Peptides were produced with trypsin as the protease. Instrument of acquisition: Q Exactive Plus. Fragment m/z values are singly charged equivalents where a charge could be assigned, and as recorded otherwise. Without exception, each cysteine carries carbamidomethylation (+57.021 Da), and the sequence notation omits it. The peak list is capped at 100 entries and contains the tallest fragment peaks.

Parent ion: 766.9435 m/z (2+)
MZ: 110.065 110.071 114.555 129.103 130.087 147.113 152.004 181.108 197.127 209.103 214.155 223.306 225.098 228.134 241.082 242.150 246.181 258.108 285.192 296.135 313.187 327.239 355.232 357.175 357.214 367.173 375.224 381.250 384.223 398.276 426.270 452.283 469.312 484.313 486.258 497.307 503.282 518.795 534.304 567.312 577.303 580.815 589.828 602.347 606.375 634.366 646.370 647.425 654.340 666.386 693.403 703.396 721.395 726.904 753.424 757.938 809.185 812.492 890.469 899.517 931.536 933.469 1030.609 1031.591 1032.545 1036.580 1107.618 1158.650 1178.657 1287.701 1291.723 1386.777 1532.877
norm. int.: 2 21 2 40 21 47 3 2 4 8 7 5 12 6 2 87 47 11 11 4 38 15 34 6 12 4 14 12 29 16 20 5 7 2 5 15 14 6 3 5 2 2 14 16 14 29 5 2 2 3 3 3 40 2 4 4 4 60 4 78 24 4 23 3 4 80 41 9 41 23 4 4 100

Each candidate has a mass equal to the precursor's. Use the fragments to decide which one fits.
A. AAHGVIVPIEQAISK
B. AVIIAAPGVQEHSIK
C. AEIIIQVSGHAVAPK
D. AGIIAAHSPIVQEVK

AGIIAAHSPIVQEVK, labeled D. Ion matches (b and y): 2 for A, 2 for B, 2 for C and 25 for D.

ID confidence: confident
Peak assignments:
147.113	y1
246.181	y2
375.224	y3
503.282	y4
602.347	y5
812.492	y7
899.517	y8
1036.580	y9
518.795	y9(2+)
1107.618	y10
1178.657	y11
589.828	y11(2+)
1291.723	y12
646.370	y12(2+)
242.150	b3
355.232	b4
426.270	b5
497.307	b6
634.366	b7
721.395	b8
931.536	b10
1030.609	b11
1158.650	b12
1287.701	b13
1386.777	b14
129.103	y1-18
130.087	y1-17
357.214	y3-18
486.258	y4-17
580.815	y11-18(2+)
703.396	b8-18
214.155	a3
327.239	a4
398.276	a5
469.312	a6
606.375	a7
693.403	a8
757.938	precursor-18(2+)
1532.877	precursor
181.108	int. AH-28
209.103	int. AH
225.098	int. HS
228.134	int. VQ
258.108	int. QE
296.135	int. AHS
357.175	int. VQE
367.173	int. AAHS
567.312	int. PIVQE
666.386	int. PIVQEV
110.071	immonium H